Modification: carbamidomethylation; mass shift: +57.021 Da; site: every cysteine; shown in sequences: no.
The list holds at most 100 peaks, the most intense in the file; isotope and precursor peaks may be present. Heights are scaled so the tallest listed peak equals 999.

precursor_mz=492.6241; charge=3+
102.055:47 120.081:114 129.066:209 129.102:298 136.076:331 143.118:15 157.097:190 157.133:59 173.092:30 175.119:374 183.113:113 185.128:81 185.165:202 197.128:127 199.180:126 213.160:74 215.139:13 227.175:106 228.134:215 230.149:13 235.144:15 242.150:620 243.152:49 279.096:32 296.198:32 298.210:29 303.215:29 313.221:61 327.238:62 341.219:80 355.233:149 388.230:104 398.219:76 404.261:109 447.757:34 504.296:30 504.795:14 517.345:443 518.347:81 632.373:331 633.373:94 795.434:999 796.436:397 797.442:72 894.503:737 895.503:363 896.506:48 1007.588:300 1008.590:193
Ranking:
#1 GAVGALLVYDITKR (prob. 0.99)
Modifications: none; Calculated monoisotopic mass: 1474.8508 Da; Precursor error: -0.2 ppm; Share of listed intensity explained: 93%; Backbone bonds with an ion: 10 of 13; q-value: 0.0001; Measured neutral mass: 1474.850 Da; Order not shown by the fragments: G1-A2, G4-L6
Identified fragments:
- 129.066: b2
- 129.102: internal VG-CO
- 136.076: immonium Y
- 157.097: internal VG
- 157.133: internal AL-CO
- 175.119: y1
- 185.128: internal AL
- 185.165: internal LV-CO
- 197.128: internal IT-H2O
- 199.180: internal LL-CO
- 213.160: internal LV
- 215.139: internal IT
- 227.175: internal LL
- 228.134: b3
- 230.149: internal TK
- 242.150: internal GAL
- 243.152: internal GAL isotope
- 279.096: internal YD
- 303.215: y2
- 341.219: internal VGAL
- 355.233: internal GALL
- 398.219: y6++
- 404.261: y3
- 447.757: y7++
- 504.296: y8++
- 504.795: y8++ isotope
- 517.345: y4
- 518.347: y4 isotope
- 632.373: y5
- 633.373: y5 isotope
- 795.434: y6
- 796.436: y6 isotope
- 797.442: y6 2nd isotope
- 894.503: y7
- 895.503: y7 isotope
- 896.506: y7 2nd isotope
- 1007.588: y8
- 1008.590: y8 isotope

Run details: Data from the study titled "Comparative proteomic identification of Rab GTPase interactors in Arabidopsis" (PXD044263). Origin (species): Arabidopsis thaliana. The study sought candidate interactors of post-Golgi Rab GTPases in Arabidopsis roots. GFP-tagged RAB-A5c, RAB-A2a and RAB-G3f were pulled down with anti-GFP beads from crosslinked microsomes, with untagged wild-type Col-0 plants as control, about three replicates per line. Interactor lists were ranked by comparing the proteomes. Recorded for this sample: strain: Col-0; material: roots; treatment: naphthyl acetic acid; dose: 5 µM; time: 3 days after treatment (17 days growth); medium: 0.3x Murashige and Skoog, 1% sucrose, liquid; extract: anti-GFP co-immunoprecipitation of crosslinked microsomes. Digestion was done with trypsin. Instrument used: Q Exactive.